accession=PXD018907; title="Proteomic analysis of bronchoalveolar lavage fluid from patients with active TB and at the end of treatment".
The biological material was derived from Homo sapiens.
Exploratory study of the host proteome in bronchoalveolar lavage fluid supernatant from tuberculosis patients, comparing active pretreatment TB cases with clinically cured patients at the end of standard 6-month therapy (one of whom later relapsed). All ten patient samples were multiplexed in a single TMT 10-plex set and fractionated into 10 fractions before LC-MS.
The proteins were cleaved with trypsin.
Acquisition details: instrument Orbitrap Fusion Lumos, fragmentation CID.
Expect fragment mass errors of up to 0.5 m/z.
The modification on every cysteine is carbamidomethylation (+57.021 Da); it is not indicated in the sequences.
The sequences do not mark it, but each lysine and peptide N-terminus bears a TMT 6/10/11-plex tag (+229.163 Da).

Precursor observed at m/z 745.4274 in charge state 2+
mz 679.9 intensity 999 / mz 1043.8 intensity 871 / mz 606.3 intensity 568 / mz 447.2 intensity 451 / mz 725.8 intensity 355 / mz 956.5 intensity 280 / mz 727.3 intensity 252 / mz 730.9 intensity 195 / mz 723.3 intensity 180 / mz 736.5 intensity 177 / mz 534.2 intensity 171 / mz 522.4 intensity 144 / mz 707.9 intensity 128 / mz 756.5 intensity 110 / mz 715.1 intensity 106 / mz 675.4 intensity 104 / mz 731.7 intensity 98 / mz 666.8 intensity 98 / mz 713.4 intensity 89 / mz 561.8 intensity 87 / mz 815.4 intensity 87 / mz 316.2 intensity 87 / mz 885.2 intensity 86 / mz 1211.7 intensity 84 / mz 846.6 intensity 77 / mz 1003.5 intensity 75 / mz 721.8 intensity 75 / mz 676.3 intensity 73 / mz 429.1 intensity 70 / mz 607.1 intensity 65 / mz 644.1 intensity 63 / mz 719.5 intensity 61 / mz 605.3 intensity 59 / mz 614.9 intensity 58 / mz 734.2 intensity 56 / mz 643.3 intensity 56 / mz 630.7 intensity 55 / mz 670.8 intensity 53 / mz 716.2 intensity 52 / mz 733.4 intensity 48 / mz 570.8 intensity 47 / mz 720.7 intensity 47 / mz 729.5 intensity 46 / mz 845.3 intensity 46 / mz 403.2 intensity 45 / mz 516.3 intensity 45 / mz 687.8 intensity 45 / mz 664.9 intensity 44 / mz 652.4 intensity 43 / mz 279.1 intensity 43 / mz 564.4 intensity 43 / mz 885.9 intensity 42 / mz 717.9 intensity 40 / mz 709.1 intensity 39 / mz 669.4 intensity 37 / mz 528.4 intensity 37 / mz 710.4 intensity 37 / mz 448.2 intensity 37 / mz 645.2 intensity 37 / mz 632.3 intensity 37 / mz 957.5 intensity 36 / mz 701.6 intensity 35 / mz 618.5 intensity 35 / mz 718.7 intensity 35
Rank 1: VSVQLEASPAFL (secure)
Modified residues: only the fixed ones | Molecular formula: C66[13C]4H113N14[15N]O20 | Error: +0.8 ppm | Share of listed intensity explained: 31% | Cleavages seen: 6 of 11 | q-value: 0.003 | Precursor neutral mass: 1488.840 Da | Peptide ends: one end was not made by the enzyme
Assigned peaks:
mz 679.9 intensity 999 n/a / mz 1043.8 intensity 871 b8 / mz 606.3 intensity 568 n/a / mz 447.2 intensity 451 y4 / mz 725.8 intensity 355 n/a / mz 956.5 intensity 280 b7 / mz 727.3 intensity 252 n/a / mz 730.9 intensity 195 n/a / mz 723.3 intensity 180 n/a / mz 736.5 intensity 177 p-H2O(2+) / mz 534.2 intensity 171 y5 / mz 522.4 intensity 144 n/a / mz 707.9 intensity 128 n/a / mz 756.5 intensity 110 b5 / mz 715.1 intensity 106 n/a / mz 675.4 intensity 104 n/a / mz 731.7 intensity 98 n/a / mz 666.8 intensity 98 n/a / mz 713.4 intensity 89 n/a / mz 561.8 intensity 87 n/a / mz 815.4 intensity 87 n/a / mz 316.2 intensity 87 n/a / mz 885.2 intensity 86 n/a / mz 1211.7 intensity 84 b10 / mz 846.6 intensity 77 n/a / mz 1003.5 intensity 75 n/a / mz 721.8 intensity 75 n/a / mz 676.3 intensity 73 n/a / mz 429.1 intensity 70 n/a / mz 607.1 intensity 65 n/a / mz 644.1 intensity 63 n/a / mz 719.5 intensity 61 n/a / mz 605.3 intensity 59 y6 / mz 614.9 intensity 58 n/a / mz 734.2 intensity 56 n/a / mz 643.3 intensity 56 b4 / mz 630.7 intensity 55 n/a / mz 670.8 intensity 53 n/a / mz 716.2 intensity 52 n/a / mz 733.4 intensity 48 n/a / mz 570.8 intensity 47 n/a / mz 720.7 intensity 47 n/a / mz 729.5 intensity 46 n/a / mz 845.3 intensity 46 n/a / mz 403.2 intensity 45 n/a / mz 516.3 intensity 45 y5-H2O / mz 687.8 intensity 45 n/a / mz 664.9 intensity 44 n/a / mz 652.4 intensity 43 n/a / mz 279.1 intensity 43 y2 / mz 564.4 intensity 43 n/a / mz 885.9 intensity 42 n/a / mz 717.9 intensity 40 n/a / mz 709.1 intensity 39 n/a / mz 669.4 intensity 37 n/a / mz 528.4 intensity 37 n/a / mz 710.4 intensity 37 n/a / mz 448.2 intensity 37 y4 13C / mz 645.2 intensity 37 n/a / mz 632.3 intensity 37 n/a / mz 957.5 intensity 36 n/a / mz 701.6 intensity 35 n/a / mz 618.5 intensity 35 n/a / mz 718.7 intensity 35 n/a